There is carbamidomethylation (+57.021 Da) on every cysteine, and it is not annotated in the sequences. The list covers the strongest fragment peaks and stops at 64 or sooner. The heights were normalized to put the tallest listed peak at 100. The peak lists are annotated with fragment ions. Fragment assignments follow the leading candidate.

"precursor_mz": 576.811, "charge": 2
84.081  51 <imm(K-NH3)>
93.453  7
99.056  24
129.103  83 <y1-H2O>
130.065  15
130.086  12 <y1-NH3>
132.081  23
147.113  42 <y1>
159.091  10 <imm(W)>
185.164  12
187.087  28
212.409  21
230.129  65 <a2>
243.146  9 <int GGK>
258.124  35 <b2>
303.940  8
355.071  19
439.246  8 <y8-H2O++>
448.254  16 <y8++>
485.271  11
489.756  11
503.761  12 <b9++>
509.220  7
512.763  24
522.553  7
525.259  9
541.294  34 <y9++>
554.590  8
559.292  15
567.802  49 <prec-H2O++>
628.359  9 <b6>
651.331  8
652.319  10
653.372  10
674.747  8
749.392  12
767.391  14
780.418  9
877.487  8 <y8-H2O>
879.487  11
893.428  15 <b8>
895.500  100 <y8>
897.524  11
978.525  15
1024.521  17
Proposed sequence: AWGGKKENLK and a sodium ion in place of a proton (+21.982 Da), position not fixed by the fragments
Estimated probability: 90%
Other candidates: nothing close
Source protein: Fructose-bisphosphate aldolase A (Aldoa, P05064); Protein positions: 313-322; Measured neutral mass: 1151.607 Da

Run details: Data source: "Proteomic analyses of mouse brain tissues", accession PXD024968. Sample species: Mus musculus. Digestion protease: trypsin. Fragmentation: HCD; instrument: Q Exactive HF.